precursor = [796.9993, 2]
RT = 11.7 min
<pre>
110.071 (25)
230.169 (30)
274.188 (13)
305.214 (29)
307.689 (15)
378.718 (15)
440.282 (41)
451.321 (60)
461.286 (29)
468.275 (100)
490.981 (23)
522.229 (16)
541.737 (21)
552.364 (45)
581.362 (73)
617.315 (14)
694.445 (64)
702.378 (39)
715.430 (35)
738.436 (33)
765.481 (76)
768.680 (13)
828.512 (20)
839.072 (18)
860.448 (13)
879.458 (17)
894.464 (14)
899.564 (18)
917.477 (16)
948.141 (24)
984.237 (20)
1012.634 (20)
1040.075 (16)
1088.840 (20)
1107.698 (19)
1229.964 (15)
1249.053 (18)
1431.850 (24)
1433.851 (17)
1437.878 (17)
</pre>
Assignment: [+304.2071]-YLIALYTK[+304.2071] (99%)
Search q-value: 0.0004; From protein: Insulin receptor substrate 2 (IRS2, Q9Y4H2); Position in protein: 111-118; Organism: Homo sapiens
Annotation: 451.321: y1; 552.364: y2; 715.430: y3; 828.512: y4; 1012.634: y6; 468.275: b1; 581.362: b2; 694.445: b3; 765.481: b4; 1107.698: y7-H2O; 440.282: a1; 305.214: tag ion

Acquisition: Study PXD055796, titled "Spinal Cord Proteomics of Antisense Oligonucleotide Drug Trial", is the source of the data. The sample was sourced from Homo sapiens. The sample: run type: fraction series; material: spinal cord tissue; extract: high-pH reversed-phase peptide fraction; fraction: 49. The proteins had been digested by trypsin. The measurements used Orbitrap Astral as the mass spectrometer and HCD for fragmentation.